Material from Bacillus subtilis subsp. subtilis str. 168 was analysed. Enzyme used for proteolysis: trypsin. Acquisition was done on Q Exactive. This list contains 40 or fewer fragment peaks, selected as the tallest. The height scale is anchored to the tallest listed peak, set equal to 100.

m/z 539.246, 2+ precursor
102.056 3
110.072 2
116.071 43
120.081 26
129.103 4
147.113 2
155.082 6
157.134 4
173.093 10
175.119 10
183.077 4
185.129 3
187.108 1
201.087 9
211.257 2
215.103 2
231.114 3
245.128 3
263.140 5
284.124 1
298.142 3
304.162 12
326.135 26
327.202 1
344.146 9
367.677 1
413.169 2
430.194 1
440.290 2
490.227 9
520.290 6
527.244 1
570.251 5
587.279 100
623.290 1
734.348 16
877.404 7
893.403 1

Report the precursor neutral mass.
(m/z − 1.00728) × 2 = 1076.477 Da.

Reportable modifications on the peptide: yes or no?
Yes. Reportable: methylation on E3.

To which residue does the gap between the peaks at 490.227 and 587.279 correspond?
The gap comes to 97.052. The residue that fits is proline (P), residue mass 97.053.

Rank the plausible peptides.
EAE[Methyl]FPGEER
Posterior probability: 0.90

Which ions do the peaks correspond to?
* 587.279 = y5
* 326.135 = b3-H2O
* 120.081 = imm. F
* 734.348 = y6
* 304.162 = y2
* 173.093 = a2
* 175.119 = y1
* 344.146 = b3
* 490.227 = y4
* 201.087 = b2
* 877.404 = y7
* 155.082 = int PG
* 570.251 = b5-H2O
* 183.077 = b2-H2O
* 245.128 = int FP
* 102.056 = a1
* 215.103 = int AE[Methyl]
* 413.169 = int PGEE
* 187.108 = int AE[Methyl]-CO
* 284.124 = int PGE
* 367.677 = y6++

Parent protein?
2,3-bisphosphoglycerate-independent phosphoglycerate mutase (gpmI, P39773), residues 349 to 357.

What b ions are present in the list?
b2 and b3.

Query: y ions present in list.
y1, y2, y4, y5, y6 and y7.